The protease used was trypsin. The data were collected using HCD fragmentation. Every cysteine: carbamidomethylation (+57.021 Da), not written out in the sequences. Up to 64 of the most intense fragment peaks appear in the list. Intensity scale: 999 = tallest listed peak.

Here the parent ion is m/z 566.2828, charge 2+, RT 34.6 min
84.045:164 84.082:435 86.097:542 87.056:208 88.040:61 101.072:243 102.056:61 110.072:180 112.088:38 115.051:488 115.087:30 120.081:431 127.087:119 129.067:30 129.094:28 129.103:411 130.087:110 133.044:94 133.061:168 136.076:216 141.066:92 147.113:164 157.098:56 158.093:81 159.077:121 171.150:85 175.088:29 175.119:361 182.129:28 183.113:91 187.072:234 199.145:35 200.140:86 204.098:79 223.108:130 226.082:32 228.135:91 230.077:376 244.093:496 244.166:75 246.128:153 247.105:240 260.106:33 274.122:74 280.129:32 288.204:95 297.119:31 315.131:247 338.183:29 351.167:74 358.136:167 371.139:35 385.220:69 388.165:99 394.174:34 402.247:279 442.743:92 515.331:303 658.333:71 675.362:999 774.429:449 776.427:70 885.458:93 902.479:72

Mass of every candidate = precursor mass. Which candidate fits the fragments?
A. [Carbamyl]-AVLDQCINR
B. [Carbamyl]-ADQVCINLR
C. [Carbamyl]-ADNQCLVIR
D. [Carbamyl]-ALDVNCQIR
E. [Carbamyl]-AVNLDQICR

B

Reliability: secure
Fragment ions:
675.362	y(5)
86.097	L/I immonium
244.093	internal DQ
115.051	b(1)
774.429	y(6)
230.077	b(2)
175.119	y(1)
515.331	y(4)
402.247	y(3)
101.072	Q immonium
87.056	a(1)
358.136	b(3)
84.045	Q-NH3 immonium
246.128	internal CI-CO
388.165	internal QVC
288.204	y(2)
133.044	C(cam) immonium
885.458	y(7)-NH3
228.135	internal QV
200.140	internal QV-CO
158.093	y(1)-NH3
274.122	internal CI
658.333	y(5)-NH3
385.220	y(3)-NH3
88.040	D immonium
112.088	R-NH3 immonium
260.106	internal VC
338.183	y(5)++